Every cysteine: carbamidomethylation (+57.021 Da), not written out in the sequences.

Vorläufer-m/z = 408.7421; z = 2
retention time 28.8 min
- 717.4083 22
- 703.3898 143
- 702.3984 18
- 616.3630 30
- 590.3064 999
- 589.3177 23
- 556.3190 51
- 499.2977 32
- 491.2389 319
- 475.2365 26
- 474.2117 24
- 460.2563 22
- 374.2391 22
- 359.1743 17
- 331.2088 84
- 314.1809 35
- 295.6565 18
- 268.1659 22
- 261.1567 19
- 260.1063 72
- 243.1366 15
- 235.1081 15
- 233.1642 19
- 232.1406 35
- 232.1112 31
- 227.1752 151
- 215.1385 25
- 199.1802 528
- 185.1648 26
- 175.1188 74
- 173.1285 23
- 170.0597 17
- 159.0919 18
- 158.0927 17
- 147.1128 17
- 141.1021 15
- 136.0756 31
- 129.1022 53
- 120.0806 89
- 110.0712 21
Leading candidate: LIVCVGR
Probability: 99%
Molecular formula: C35H65N11O9S
Calculated mass: 815.4687 Da
Explained intensity: 79%
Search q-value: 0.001
Precursor neutral mass: 815.470 Da
Ions assigned: 175.1188 is y1, 232.1406 is y2, 331.2088 is y3, 491.2389 is y4, 590.3064 is y5, 295.6565 is y5(2+), 703.3898 is y6, 227.1752 is b2, 158.0927 is y1-NH3, 314.1809 is y3-NH3, 474.2117 is y4-NH3, 199.1802 is a2, 232.1112 is internal-VC-CO, 260.1063 is internal-VC, 359.1743 is internal-VCV

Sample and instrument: Digestion of the proteins employed trypsin. Spectra were acquired by HCD fragmentation; the instrument was LTQ Orbitrap.